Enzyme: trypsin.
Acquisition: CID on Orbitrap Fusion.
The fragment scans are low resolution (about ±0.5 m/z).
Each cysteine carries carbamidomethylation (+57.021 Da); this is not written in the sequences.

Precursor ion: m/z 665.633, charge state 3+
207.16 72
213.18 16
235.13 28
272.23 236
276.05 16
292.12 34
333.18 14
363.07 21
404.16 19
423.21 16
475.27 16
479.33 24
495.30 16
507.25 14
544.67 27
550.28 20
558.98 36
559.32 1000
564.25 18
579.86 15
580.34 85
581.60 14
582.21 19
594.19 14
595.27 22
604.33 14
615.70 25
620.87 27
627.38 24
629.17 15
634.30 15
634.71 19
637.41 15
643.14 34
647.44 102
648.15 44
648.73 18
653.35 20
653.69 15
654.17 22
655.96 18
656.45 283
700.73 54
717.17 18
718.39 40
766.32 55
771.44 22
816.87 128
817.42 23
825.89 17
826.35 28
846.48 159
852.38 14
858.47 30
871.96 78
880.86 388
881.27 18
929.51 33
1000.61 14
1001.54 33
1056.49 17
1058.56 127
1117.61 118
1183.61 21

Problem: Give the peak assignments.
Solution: 207.16 is a2 | 235.13 is b2 | 292.12 is b3 | 363.07 is b4 | 595.27 is b6 | 620.87 is y11^2 | 766.32 is y13^2 | 816.87 is y14^2 | 871.96 is y16-H2O^2 | 880.86 is y16^2

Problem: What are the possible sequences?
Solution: {"SFGATMCINPSEHESTVK": 0.99}

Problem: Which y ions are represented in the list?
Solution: y11, y13, y14 and y16.

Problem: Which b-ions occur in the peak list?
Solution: b2, b3, b4 and b6.

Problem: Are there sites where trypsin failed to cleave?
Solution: Zero missed sites.